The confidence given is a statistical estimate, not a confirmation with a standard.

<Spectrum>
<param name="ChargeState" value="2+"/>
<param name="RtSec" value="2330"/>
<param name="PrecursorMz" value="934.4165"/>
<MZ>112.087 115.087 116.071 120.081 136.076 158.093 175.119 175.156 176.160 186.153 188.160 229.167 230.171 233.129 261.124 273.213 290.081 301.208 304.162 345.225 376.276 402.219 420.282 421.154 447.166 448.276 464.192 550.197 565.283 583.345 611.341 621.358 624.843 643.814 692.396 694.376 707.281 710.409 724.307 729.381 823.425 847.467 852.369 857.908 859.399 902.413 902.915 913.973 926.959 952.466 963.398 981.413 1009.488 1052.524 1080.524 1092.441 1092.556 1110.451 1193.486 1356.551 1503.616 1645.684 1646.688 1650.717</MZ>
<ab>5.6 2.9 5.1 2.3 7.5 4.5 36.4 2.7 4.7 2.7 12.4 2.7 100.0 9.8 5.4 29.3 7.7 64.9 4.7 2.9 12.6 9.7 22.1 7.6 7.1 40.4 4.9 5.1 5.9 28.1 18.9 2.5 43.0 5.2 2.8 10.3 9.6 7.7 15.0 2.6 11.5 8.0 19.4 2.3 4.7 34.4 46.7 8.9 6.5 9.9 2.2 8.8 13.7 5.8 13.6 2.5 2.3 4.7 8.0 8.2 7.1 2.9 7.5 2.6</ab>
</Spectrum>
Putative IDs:
  [+229.1629]-AFYM[+15.9949]EEGAPYC[+57.0215]ER | 99%
Calculated mass: 1866.8120 Da | Precursor error: +3.5 ppm | Matched intensity: 78% | Backbone bonds with an ion: 10 of 12 | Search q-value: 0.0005 | Taxon: Mus musculus | Observed mass: 1866.818 Da | Stretches of unproven order: G7-A8, P9-Y10
Fragment ions:
112.087,immonium R-NH3
120.081,immonium F
136.076,immonium Y
158.093,y1-NH3
175.119,y1
230.171,intact tag
233.129,internal PY-CO
261.124,internal PY
273.213,a1
290.081,internal C[+57.0215]E
301.208,b1
304.162,y2
420.282,a2
421.154,internal PYC[+57.0215]
447.166,y3-NH3
448.276,b2
464.192,y3
550.197,internal PYC[+57.0215]E
583.345,a3
611.341,b3
694.376,b4-CH4SO
707.281,y5-NH3
724.307,y5
823.425,b5-CH4SO
852.369,y7
902.413,precursor-CH4SO 2+
902.915,precursor-CH4SO 2+ 13C
952.466,b6-CH4SO
963.398,y8-H2O
981.413,y8
1009.488,b7-CH4SO
1080.524,b8-CH4SO
1092.441,y9-H2O
1110.451,y9
1193.486,y10-CH4SO
1356.551,y11-CH4SO
1503.616,y12-CH4SO

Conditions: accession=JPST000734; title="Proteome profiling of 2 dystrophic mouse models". The material is from Mus musculus. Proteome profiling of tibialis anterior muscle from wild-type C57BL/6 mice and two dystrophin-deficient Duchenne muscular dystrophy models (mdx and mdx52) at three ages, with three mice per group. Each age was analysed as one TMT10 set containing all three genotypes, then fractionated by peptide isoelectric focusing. Experimental condition: strain: C57BL/6 background; material: tibialis anterior muscle; health: mixed: healthy and Duchenne muscular dystrophy models; time: 16 weeks of age; multiplexed genotypes: wild type, mdx, mdx52 (3 mice each); fraction: IEF fraction 34. Proteins were cut into peptides with trypsin. Which instrument and fragmentation? Q Exactive and HCD.